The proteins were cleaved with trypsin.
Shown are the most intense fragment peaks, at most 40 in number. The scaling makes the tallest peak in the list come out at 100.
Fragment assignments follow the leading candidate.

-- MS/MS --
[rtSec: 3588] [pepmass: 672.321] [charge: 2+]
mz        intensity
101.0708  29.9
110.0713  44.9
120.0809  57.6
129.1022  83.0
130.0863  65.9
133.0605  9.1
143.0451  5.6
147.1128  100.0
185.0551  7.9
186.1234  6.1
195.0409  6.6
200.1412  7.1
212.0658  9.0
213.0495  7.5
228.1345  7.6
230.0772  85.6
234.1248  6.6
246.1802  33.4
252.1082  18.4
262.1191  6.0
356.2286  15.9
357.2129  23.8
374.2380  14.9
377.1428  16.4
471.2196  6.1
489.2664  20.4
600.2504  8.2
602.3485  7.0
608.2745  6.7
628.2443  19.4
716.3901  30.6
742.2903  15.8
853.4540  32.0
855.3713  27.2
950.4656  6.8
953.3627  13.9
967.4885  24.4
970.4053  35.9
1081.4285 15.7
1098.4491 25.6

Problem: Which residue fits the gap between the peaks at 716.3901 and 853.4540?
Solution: Spacing 137.0639 -> histidine (H), residue mass 137.0589.

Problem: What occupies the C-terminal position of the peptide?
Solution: Lysine, K.

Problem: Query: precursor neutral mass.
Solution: Subtract 1.00728 from the m/z and multiply the result by 2: 1342.627 Da.

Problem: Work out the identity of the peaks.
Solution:
101.0708 → immonium Q
110.0713 → immonium H
120.0809 → immonium F
129.1022 → y1-H2O
130.0863 → y1-NH3
147.1128 → y1
212.0658 → b2-H2O
213.0495 → b2-NH3
228.1345 → int. NL
230.0772 → b2
234.1248 → int. NF-CO
246.1802 → y2
252.1082 → int. NH
262.1191 → int. NF
356.2286 → y3-H2O
357.2129 → y3-NH3
374.2380 → y3
377.1428 → b3
471.2196 → int. NLDQ
489.2664 → y4
600.2504 → a5
602.3485 → y5
628.2443 → b5
716.3901 → y6
742.2903 → b6
853.4540 → y7
855.3713 → b7
950.4656 → y8-NH3
953.3627 → b8-NH3
967.4885 → y8
970.4053 → b8
1081.4285 → b9-NH3
1098.4491 → b9

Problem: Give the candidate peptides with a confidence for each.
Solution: DNFNHNLDQVK, 99%

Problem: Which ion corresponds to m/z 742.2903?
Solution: m/z: 742.2903 | Ion: b6 | Description: the first 6 residues (DNFNHN), charge 1+

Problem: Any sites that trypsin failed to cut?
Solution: No missed sites.

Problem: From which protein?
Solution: Class I SAM-dependent methyltransferase (F7209_04370, A0ABD6HIG3, Helicobacter pylori), residues 327 to 337; it is shared, with other genes numbering 18.